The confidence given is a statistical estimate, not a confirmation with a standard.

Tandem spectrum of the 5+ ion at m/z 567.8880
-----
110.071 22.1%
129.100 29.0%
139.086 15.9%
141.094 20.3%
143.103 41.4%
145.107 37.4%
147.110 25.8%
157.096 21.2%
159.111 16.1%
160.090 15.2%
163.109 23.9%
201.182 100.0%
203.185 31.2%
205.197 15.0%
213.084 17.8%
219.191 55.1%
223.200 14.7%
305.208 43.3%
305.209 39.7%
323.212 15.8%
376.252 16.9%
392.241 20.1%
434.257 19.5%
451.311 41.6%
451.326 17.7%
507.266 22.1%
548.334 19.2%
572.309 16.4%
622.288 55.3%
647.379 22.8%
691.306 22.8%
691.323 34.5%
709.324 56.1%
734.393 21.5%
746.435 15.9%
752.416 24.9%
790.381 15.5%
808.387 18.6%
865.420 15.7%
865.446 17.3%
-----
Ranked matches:
1. [iTRAQ8plex]-SDDSVGVETENVDK[iTRAQ8plex]GEDK[iTRAQ8plex]	90%
Modified residues: an iTRAQ 8-plex tag on the N-terminus, an iTRAQ 8-plex tag on K14 and an iTRAQ 8-plex tag on K18
Elemental formula: C97[13C]21H195N30[15N]3O46
Mass error: -18.1 ppm
Cleavages seen: 8 of 17
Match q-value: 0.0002
From protein: Low-temperature-induced 65 kDa protein (Ahy_A09g042483, A0A445BG34)
Taxon: Arachis hypogaea
Neutral mass: 2834.404 Da
Order not fixed by the main ion series: V7-K14, G15-D17
What each peak is: whole tag (305.209), b1 (392.241), y1 (451.311), b2 (507.266), y2-H2O (548.334), b3 (622.288), b4-H2O (691.323), b4 (709.324), y4-H2O (734.393), y4 (752.416), b5-H2O (790.381), b5 (808.387), b6 (865.420)

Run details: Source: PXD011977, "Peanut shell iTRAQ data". The sample was sourced from Arachis hypogaea. Recorded for this sample: run type: fraction series; material: shell; extract: high-pH reversed-phase peptide fraction; itraq channels: mixed treatment conditions. Proteolytic enzyme: trypsin. Data acquired on TripleTOF 5600.